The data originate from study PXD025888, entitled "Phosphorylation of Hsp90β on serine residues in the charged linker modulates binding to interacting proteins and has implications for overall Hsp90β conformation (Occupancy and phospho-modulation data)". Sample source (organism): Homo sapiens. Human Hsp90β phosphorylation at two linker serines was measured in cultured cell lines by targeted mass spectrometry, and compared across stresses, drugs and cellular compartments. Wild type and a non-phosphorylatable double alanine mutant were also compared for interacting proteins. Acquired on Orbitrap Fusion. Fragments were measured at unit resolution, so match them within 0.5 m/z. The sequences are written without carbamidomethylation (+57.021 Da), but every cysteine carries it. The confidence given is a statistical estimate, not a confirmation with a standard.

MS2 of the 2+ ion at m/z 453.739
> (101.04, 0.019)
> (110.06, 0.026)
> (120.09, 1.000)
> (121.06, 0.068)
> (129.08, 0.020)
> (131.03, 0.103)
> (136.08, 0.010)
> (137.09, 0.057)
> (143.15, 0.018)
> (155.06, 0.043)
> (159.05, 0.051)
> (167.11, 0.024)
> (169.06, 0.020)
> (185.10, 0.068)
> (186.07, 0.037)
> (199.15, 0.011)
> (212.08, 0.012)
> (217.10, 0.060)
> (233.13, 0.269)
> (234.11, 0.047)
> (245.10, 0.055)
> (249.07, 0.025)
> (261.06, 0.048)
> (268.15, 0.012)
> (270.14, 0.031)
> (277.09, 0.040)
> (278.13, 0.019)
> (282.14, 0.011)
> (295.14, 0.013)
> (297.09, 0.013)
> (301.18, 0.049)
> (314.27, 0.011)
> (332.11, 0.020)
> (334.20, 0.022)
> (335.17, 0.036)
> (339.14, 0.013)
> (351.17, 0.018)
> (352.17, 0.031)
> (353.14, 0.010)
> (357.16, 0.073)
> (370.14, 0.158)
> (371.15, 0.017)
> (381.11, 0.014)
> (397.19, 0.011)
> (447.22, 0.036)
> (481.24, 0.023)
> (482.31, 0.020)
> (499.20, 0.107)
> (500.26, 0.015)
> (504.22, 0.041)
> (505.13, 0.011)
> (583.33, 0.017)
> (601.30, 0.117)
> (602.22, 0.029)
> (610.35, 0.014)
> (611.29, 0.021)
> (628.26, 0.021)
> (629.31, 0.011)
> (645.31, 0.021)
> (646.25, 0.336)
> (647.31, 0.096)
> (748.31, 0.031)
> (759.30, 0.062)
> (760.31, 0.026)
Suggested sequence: FLFEGQR(+10.01)
Assignment confidence: secure, 99%
Formula: C36[13C]6H61N7[15N]4O11 | Calculated monoisotopic mass: 905.4635 Da | Bonds covered: 5 of 6
Peaks accounted for:
167.11 y1-H2O
185.10 y1
233.13 a2
261.06 b2
352.17 y3-H2O
370.14 y3
371.15 y3 M+1
481.24 y4-H2O
499.20 y4
500.26 y4 M+1
628.26 y5-H2O
646.25 y5
647.31 y5 M+1
759.30 y6
760.31 y6 M+1